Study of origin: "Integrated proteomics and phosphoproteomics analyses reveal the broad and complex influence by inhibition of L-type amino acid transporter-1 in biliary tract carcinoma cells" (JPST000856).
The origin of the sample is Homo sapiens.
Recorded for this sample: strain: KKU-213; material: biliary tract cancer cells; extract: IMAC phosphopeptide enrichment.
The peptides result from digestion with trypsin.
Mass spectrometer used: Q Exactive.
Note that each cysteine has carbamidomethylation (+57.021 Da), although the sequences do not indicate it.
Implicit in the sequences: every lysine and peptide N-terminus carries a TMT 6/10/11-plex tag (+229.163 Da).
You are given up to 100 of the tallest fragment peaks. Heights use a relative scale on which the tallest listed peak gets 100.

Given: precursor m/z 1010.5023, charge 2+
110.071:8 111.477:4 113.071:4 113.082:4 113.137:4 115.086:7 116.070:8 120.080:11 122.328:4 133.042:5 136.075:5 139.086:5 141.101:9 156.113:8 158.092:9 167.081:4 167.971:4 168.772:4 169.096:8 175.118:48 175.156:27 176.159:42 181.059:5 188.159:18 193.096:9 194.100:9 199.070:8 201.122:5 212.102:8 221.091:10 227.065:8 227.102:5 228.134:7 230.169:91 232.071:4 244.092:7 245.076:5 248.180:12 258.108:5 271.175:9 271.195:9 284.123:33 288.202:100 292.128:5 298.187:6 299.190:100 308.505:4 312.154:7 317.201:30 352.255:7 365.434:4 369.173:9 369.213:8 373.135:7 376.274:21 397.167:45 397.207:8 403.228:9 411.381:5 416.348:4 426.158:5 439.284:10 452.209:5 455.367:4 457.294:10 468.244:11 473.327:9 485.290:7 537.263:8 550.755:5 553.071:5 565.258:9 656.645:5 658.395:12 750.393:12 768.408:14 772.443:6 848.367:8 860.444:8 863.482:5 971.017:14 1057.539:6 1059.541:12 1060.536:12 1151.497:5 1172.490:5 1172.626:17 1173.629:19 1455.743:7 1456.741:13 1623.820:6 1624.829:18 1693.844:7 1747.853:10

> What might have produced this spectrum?
S[+79.9663]PAPADIAQTVQEDLR
Match probability: 99%

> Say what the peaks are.
158.092 y1-NH3, 175.118 y1, 230.169 intact tag, 271.175 y2-NH3, 284.123 int PAD, 288.202 y2, 369.173 a1, 373.135 int QED, 397.167 b1, 397.207 int PADI, 403.228 y3, 468.244 int PADIA, 537.263 a3, 565.258 b3, 750.393 b6-H3PO4, 848.367 b6, 860.444 y7, 863.482 b7-H3PO4, 1059.541 y9, 1060.536 y9 isotope, 1172.626 y10, 1173.629 y10 isotope, 1455.743 y13, 1623.820 y15

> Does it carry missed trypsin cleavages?
No missed sites.

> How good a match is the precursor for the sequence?
The calculated m/z comes out at 1010.5011, for an error of +1.2 ppm.

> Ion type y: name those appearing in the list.
y1, y2, y3, y7, y9, y10, y13 and y15.